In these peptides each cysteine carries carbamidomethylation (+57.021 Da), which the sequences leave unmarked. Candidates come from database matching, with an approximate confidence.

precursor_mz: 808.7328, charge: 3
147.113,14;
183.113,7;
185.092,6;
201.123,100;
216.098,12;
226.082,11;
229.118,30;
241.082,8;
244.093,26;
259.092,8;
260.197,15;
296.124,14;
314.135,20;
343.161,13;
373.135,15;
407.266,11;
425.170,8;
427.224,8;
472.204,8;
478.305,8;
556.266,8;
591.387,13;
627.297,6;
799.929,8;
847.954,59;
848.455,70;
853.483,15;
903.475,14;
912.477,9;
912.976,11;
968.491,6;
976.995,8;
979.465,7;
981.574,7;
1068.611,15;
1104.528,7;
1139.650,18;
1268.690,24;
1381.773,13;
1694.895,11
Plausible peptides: {"DLNEEEPSEIEASKFDLAFIK": "99%"}
Chemical formula: C108H166N24O39
Monoisotopic mass: 2423.1744 Da
Share of listed intensity explained: 93%
Protein match: Succinate--CoA ligase [ADP-forming] subunit beta (sucC, Q6MGW1)
Position in protein: 234-254
Observed mass: 2423.177 Da
Order taken from the database: D1-L2, P7-E9, F15-D16
Peaks accounted for: 147.113 (y1); 260.197 (y2); 407.266 (y3); 478.305 (y4); 591.387 (y5); 853.483 (y7); 981.574 (y8); 1068.611 (y9); 1139.650 (y10); 1268.690 (y11); 1381.773 (y12); 1694.895 (y15); 847.954 (y15^2+); 912.477 (y16^2+); 976.995 (y17^2+); 229.118 (b2); 343.161 (b3); 472.204 (b4); 903.475 (y16-H2O^2+); 968.491 (y17-NH3^2+); 201.123 (a2); 185.092 (int. PS); 216.098 (int. NE-CO); 226.082 (int. NE-H2O); 241.082 (int. EE-H2O); 244.093 (int. NE); 259.092 (int. EE); 296.124 (int. EPS-H2O); 314.135 (int. EPS); 373.135 (int. NEE); 556.266 (int. PSEIE); 627.297 (int. PSEIEA); 848.455 (y15^2+ 13C); 912.976 (y16^2+ 13C)

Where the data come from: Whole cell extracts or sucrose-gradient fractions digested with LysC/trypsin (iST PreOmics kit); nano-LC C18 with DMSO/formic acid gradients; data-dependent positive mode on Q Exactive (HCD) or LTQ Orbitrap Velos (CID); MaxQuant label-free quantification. Sample details: organism: Bdellovibrio bacteriovorus; material: cells; extract: whole cell extract; method: Q Exactive, HCD, 120 min gradient. Digestion protease: trypsin. Ions fragmented via HCD.